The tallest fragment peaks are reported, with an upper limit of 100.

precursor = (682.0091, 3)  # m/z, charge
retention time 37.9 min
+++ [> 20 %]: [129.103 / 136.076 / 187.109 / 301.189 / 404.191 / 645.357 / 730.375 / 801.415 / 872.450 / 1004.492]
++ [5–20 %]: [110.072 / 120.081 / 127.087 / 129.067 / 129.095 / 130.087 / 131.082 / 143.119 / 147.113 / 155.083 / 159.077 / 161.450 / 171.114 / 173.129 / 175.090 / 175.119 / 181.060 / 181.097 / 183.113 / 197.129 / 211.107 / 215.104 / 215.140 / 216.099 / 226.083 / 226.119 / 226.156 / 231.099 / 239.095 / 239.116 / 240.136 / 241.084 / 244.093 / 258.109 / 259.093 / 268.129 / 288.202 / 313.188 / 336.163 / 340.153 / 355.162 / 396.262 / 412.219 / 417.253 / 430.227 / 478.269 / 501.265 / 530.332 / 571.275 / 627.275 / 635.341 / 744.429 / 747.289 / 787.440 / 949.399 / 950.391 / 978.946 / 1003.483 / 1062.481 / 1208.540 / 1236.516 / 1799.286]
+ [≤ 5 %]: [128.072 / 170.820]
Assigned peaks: [(129.103, "y1-H2O"), (872.450, "y9"), (801.415, "y8"), (301.189, "y3"), (730.375, "y7"), (147.113, "y1"), (130.087, "y1-NH3"), (1003.483, "y10"), (216.099, "a2"), (313.188, "int KPS"), (226.083, "b2-H2O"), (355.162, "b3-NH3"), (226.156, "y2-H2O"), (501.265, "y5"), (430.227, "y4"), (571.275, "int PSKEE"), (244.093, "b2"), (412.219, "y4-H2O"), (226.119, "b4-H2O++"), (258.109, "int AEG")]
Peptide: NEKPSKEEVMAATQAEGPK [99%]
Chemical formula: C85H142N24O32S
Error: +5.5 ppm
Intensity explained: 43%

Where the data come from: Taxon: Homo sapiens. Dissociation method: HCD.